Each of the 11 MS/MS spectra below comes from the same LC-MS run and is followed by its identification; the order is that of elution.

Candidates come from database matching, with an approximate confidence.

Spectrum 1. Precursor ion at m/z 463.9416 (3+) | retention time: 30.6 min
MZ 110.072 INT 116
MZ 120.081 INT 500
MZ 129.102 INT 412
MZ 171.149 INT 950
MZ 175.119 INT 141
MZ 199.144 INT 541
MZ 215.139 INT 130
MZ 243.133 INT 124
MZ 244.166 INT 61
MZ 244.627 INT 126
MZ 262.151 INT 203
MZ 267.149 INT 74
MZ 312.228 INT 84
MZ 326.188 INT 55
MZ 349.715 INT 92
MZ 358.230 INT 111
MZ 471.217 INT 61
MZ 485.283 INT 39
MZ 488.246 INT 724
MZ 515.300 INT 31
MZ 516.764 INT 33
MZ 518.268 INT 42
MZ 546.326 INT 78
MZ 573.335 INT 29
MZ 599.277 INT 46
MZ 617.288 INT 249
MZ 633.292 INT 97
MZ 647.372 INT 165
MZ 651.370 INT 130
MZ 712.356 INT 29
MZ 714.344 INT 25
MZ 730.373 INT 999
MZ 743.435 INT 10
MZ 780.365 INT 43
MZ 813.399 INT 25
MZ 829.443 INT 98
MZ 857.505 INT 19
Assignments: 546.33 y5 | 647.37 y6 +T | 857.51 y8 +PI | 743.44 b6 | 129.10 y1-H2O | 515.30 b4-H2O | 120.08 imm. F
Putative peptide: KFKEPITSALQK, 0.90
Cleavages seen: 3 of 11; Protein: PACRG-like protein (Pacrgl, Q9D3X5); Residues: 212-223; Observed mass: 1388.803 Da

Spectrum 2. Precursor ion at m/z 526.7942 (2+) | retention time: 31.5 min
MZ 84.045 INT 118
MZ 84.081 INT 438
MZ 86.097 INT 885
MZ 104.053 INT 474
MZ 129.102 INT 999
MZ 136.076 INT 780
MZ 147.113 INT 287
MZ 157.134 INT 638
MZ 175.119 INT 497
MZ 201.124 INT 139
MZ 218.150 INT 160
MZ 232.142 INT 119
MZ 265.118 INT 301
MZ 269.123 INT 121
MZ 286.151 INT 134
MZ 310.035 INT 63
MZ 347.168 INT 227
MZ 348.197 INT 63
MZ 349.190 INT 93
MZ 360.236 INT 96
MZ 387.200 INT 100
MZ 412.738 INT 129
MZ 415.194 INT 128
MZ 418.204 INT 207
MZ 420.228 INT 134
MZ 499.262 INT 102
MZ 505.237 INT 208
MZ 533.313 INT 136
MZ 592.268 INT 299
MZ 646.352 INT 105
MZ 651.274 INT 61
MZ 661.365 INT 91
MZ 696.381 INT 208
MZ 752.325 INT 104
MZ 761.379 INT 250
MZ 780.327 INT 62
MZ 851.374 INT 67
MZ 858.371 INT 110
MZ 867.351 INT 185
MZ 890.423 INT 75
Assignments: 147.11 y1 +K | 218.15 y2 +A | 349.19 y3 +M | 420.23 y4 +A | 533.31 y5 +I | 696.38 y6 +Y | 412.74 y7++ +K | 129.10 y1-H2O | 201.12 a2 | 84.08 imm. K-NH3 | 86.10 imm. L/I | 104.05 imm. M | 136.08 imm. Y
Putative peptide: LDKYIAMAK, 0.99
Cleavages seen: 7 of 8; Protein: REST corepressor 2 (Rcor2, Q8C796); Residues: 89-97; Observed mass: 1051.574 Da

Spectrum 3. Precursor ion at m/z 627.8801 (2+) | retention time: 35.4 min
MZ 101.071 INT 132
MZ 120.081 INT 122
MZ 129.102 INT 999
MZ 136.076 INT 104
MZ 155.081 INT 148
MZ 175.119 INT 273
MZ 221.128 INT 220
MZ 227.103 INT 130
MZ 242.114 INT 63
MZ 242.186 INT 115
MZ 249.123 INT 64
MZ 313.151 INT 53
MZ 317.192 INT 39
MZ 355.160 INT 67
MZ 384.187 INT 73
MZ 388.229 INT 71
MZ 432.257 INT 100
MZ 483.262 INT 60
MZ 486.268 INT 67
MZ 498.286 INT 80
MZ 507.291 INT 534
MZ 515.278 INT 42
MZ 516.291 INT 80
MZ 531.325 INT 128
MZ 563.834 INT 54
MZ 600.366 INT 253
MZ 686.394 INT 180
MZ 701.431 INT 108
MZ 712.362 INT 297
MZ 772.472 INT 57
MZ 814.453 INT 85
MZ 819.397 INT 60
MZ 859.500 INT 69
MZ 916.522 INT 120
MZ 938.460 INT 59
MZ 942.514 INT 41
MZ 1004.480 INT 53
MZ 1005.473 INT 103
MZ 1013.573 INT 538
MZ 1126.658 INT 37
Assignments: 175.12 y1 +R | 432.26 y4 +GVT | 531.33 y5 +V | 701.43 y7 +AV | 772.47 y8 +A | 859.50 y9 +S | 916.52 y10 +G | 1013.57 y11 +P | 507.29 y11++ | 1126.66 y12 +L | 563.83 y12++ | 242.19 b2 +KL | 498.29 y11-H2O++ | 242.11 PGS internal | 313.15 PGSA internal | 384.19 PGSAA internal
Putative peptide: KLPGSAAVVGVTR, 0.99
Cleavages seen: 9 of 12; Protein: Death-inducer obliterator 1 (Dido1, Q8C9B9); Residues: 624-636; Observed mass: 1253.746 Da
Apparently also in the isolation window: RLESPEPEQQGLQAAAR (3+), giving 317.19 y3 | 388.23 y4 | 486.27 b4 | 516.29 y5 | 686.39 y7 | 712.36 b6 | 814.45 y8 | 938.46 b8 | 942.51 y9

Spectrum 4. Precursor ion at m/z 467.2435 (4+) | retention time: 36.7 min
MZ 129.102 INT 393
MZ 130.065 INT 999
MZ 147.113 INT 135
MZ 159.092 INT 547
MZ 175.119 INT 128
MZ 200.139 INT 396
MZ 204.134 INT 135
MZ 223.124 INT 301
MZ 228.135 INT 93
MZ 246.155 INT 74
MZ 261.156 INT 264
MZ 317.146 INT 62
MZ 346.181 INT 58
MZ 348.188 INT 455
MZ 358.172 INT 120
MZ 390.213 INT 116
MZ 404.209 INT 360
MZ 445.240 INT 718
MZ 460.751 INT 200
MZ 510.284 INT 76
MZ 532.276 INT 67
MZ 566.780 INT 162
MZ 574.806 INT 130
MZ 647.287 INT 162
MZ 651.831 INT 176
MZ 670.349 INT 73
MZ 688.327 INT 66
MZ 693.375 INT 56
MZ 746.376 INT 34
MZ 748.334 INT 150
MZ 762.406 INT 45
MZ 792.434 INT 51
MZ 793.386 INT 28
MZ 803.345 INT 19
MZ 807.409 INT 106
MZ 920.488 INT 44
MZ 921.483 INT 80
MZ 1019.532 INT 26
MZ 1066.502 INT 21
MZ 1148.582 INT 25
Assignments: 147.11 y1 +K | 204.13 y2 +G | 261.16 y3 +G | 348.19 y4 +S | 445.24 y5 +P | 223.12 y5++ | 532.28 y6 +S | 228.14 b2 +NI | 670.35 b6 | 807.41 b7 +H | 404.21 b7++ | 920.49 b8 +I | 460.75 b8++ | 510.28 b9++ +V | 574.81 b10++ +E | 129.10 y1-H2O | 200.14 a2 | 159.09 imm. W
Putative peptide: NIKENAHIVEWSPSGGK, 0.99
Cleavages seen: 12 of 16; Protein: p21-activated protein kinase-interacting protein 1 (Pak1ip1, Q9DCE5); Residues: 162-178; Observed mass: 1864.945 Da

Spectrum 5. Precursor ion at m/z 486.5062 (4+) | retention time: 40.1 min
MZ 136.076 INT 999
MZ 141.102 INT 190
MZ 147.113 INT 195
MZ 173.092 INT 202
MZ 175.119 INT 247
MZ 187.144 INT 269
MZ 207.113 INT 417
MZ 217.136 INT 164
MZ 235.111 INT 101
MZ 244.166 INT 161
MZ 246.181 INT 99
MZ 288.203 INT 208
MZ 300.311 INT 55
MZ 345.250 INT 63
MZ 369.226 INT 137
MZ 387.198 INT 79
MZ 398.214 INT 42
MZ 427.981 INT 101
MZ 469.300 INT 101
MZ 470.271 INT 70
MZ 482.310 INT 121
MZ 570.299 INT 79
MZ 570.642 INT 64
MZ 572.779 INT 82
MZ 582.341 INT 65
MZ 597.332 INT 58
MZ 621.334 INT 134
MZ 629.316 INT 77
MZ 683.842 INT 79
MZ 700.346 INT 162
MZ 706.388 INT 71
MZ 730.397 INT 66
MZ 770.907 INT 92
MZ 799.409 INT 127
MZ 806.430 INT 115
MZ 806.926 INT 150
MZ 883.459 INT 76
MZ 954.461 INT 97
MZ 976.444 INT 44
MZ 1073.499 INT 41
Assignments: 147.11 y1 +K | 246.18 y2 +V | 345.25 y3 +V | 706.39 y12++ | 770.91 y13++ +E | 806.43 y14++ +A | 570.30 y15+++ +P | 427.98 y15++++ | 235.11 b2 +YA | 207.11 a2 | 136.08 imm. Y | 806.93 y14++ iso1
Putative peptide: YAPAEGNRYDGIYKVVK, 0.90
Cleavages seen: 7 of 16; Protein: E3 ubiquitin-protein ligase UHRF1 (Uhrf1, Q8VDF2); Residues: 551-567; Observed mass: 1941.996 Da

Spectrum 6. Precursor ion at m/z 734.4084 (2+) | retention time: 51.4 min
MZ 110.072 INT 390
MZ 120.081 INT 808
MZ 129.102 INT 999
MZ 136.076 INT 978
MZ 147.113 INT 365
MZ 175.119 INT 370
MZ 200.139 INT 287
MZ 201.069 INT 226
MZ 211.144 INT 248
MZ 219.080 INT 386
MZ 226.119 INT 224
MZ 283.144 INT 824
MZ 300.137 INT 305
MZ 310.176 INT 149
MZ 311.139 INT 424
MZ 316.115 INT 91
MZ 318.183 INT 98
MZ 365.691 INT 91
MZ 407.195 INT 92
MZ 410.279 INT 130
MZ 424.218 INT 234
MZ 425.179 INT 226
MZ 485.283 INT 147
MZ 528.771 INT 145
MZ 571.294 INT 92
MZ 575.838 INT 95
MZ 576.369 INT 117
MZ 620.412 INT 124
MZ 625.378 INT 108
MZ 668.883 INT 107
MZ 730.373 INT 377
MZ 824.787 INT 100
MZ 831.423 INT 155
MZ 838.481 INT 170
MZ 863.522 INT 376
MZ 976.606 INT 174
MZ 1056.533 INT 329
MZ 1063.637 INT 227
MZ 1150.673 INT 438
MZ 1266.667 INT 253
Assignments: 147.11 y1 +K | 576.37 y5 | 863.52 y8 +SSI | 976.61 y9 +L | 1063.64 y10 +S | 1150.67 y11 +S | 575.84 y11++ | 625.38 y12++ +V | 668.88 y13++ +S | 219.08 b2 +MS | 129.10 y1-H2O | 201.07 b2-H2O | 300.14 b3-H2O
Putative peptide: MSVSSLSSITSLKK, 0.99
Cleavages seen: 8 of 13; Protein: DNA repair and recombination protein RAD54-like (Rad54l, P70270); Residues: 442-455; Observed mass: 1466.802 Da

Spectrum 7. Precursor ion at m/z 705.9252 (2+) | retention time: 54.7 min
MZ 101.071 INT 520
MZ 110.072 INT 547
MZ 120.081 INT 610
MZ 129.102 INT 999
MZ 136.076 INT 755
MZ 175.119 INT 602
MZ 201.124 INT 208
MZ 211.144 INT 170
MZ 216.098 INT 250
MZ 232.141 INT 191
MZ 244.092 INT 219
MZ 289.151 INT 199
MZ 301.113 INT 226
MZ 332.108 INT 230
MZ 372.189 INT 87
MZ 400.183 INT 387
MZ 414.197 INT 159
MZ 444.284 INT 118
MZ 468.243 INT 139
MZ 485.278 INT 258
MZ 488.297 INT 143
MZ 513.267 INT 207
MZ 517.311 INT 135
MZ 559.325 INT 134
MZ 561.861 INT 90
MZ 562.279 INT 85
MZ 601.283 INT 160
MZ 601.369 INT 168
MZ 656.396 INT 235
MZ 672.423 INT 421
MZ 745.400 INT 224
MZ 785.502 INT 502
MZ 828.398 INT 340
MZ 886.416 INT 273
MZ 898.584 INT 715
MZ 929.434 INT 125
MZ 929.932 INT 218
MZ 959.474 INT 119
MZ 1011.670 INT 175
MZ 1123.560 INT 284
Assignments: 488.30 y4 | 672.42 y6 +AI | 785.50 y7 +L | 898.58 y8 +L | 1011.67 y9 +I | 656.40 y12++ +GDQ | 400.18 b4 | 513.27 b5 +I | 561.86 y10-NH3++ | 129.10 a2 | 372.19 a4 | 301.11 GDQ internal | 414.20 GDQI internal | 101.07 imm. Q
Putative peptide: VGDQILLAIRGQK, 0.99
Cleavages seen: 6 of 12; Protein: Large ribosomal subunit protein uL14m (Mrpl14, Q9D1I6); Residues: 69-81; Observed mass: 1409.836 Da

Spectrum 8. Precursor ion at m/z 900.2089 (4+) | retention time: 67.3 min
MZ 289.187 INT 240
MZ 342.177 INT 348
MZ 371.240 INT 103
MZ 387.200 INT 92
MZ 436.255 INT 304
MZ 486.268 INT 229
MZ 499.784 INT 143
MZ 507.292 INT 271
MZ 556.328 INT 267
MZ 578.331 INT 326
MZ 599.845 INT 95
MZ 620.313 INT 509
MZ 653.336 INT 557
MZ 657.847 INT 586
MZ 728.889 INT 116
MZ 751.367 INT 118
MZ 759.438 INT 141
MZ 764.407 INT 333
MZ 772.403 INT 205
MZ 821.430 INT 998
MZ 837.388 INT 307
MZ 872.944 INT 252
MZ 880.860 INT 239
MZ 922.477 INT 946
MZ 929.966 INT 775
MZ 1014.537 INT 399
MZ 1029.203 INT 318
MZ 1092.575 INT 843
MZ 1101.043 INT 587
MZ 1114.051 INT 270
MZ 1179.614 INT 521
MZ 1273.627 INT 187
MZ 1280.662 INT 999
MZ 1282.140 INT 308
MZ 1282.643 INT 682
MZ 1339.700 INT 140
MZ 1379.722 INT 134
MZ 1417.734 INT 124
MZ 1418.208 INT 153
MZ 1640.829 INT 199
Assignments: 289.19 y3 +AAK | 436.26 y4 +F | 507.29 y5 +A | 578.33 y6 +A | 764.41 y7 +W | 821.43 y8 +G | 922.48 y9 +T | 1092.58 y11 +GL | 1179.61 y12 +S | 1280.66 y13 +T | 1379.72 y14 +V | 1640.83 y17 +SSS | 387.20 b3 +RTE | 486.27 b4 +V | 499.78 b9++ | 556.33 b10++ +I | 599.85 b11++ +S | 728.89 b14++ +GNS | 772.40 b15++ +S | 872.94 b17++ +SN | 929.97 b18++ +N | 620.31 b18+++ | 653.34 b19+++ +V | 1282.14 b26++ | 1101.04 b22-H2O++ | 1273.63 b26-NH3++ | 1282.64 b26++ iso1
Putative peptide: RTEVKPSTVISGNSSSNNVSSSVTSGLTGWAAFAAK, 0.99
Cleavages seen: 22 of 35; Protein: Integrator complex subunit 12 (Ints12, Q9D168); Residues: 263-298; Observed mass: 3596.806 Da

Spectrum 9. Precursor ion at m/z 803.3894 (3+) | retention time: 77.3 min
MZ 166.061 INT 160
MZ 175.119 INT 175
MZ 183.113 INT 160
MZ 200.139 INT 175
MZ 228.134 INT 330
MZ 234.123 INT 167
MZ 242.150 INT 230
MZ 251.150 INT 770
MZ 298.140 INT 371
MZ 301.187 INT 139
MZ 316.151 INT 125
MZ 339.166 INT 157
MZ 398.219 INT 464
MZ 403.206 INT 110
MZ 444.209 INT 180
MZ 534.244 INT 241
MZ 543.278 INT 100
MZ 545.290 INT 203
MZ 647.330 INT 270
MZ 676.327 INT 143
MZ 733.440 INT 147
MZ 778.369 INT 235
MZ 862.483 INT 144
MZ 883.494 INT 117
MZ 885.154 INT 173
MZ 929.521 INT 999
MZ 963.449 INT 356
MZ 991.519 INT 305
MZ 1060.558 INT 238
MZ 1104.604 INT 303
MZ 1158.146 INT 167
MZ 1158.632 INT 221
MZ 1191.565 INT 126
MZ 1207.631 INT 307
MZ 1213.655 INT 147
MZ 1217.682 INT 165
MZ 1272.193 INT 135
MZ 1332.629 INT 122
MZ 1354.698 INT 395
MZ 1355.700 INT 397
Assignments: 175.12 y1 +R | 403.21 y3 +NN | 534.24 y4 +M | 647.33 y5 +L | 778.37 y6 +M | 963.45 y8 +GQ | 1191.57 y10 +DL | 1332.63 b14
Putative peptide: IGTQLEGSSASSVDLGQMLMNNR, 0.90
Cleavages seen: 8 of 22; Protein: MAX gene-associated protein (Mga, A2AWL7); Residues: 2483-2505; Observed mass: 2407.146 Da
Apparently also in the isolation window: DSLQVQVQGNQIHHLGQLLLEEYRLPGK (4+), giving 301.19 y3 | 316.15 b3 | 444.21 b4 | 543.28 b5 | 733.44 y6 | 862.48 y7 | 991.52 y8 | 1104.60 y9 | 1217.68 y10

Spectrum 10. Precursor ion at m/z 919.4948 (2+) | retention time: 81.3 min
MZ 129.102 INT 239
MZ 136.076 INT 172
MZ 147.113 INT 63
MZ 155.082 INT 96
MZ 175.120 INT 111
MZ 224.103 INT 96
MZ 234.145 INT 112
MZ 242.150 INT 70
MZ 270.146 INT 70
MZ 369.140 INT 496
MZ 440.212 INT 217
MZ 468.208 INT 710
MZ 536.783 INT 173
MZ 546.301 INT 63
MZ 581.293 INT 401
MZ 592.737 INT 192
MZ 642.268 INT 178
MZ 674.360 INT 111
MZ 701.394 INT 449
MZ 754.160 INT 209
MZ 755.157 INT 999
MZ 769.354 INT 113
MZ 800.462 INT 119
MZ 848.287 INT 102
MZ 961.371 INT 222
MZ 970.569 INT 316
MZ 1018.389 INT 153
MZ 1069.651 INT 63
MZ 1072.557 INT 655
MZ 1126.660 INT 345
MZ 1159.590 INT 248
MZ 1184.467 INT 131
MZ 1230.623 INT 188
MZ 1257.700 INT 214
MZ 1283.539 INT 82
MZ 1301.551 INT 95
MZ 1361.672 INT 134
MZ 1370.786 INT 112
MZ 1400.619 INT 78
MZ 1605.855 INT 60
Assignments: 147.11 y1 +K | 234.15 y2 +S | 701.39 y6 | 800.46 y7 +V | 970.57 y9 +GL | 1126.66 y11 +GV | 1257.70 y12 +M | 1370.79 y13 +L | 369.14 b3 +[Gln->pyro-Glu]-QEQ | 468.21 b4 +V | 581.29 b5 +L | 769.35 b7 +MG | 129.10 y1-H2O | 440.21 a4
Putative peptide: [Gln->pyro-Glu]-QEQVLMGVGLVPVRDSK, 0.99
Cleavages seen: 10 of 16; Protein: RE1-silencing transcription factor (Rest, Q8VIG1); Residues: 816-832; Observed mass: 1836.975 Da

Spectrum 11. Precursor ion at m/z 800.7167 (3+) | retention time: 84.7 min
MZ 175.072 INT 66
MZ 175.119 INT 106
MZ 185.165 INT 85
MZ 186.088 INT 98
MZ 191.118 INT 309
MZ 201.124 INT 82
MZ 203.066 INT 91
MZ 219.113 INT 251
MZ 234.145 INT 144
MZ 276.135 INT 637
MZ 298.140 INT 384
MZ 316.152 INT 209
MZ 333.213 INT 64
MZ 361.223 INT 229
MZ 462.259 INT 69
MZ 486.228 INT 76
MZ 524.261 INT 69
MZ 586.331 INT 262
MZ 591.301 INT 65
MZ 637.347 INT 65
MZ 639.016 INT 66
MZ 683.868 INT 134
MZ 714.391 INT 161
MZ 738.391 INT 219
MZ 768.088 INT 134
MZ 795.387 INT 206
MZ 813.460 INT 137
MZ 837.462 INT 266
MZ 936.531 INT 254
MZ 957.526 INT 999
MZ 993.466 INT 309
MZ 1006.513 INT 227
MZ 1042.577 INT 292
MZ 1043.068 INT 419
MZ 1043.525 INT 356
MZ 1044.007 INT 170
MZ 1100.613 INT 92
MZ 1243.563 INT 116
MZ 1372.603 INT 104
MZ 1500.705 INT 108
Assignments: 234.15 y2 +SK | 333.21 y3 +V | 462.26 y4 +E | 591.30 y5 +E | 795.39 y7 +GF | 1243.56 y10 +FWD | 1372.60 y11 +E | 1500.71 y12 +K | 993.47 y17++ | 203.07 b2 +DS | 316.15 b3 +I | 298.14 b3-H2O | 175.07 a2
Putative peptide: DSIVSNANVKEFWDGFEEVSK, 0.99
Cleavages seen: 11 of 20; Protein: Probable JmjC domain-containing histone demethylation protein 2C (Jmjd1c, Q69ZK6); Residues: 2037-2057; Observed mass: 2399.128 Da

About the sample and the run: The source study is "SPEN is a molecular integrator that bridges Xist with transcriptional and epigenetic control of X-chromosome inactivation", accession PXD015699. The sample comes from Mus musculus. Sample conditions: material: nuclear extract; extract: GFP-trap immunoprecipitate. Digestion enzyme: trypsin. Acquisition: HCD on Q Exactive HF-X.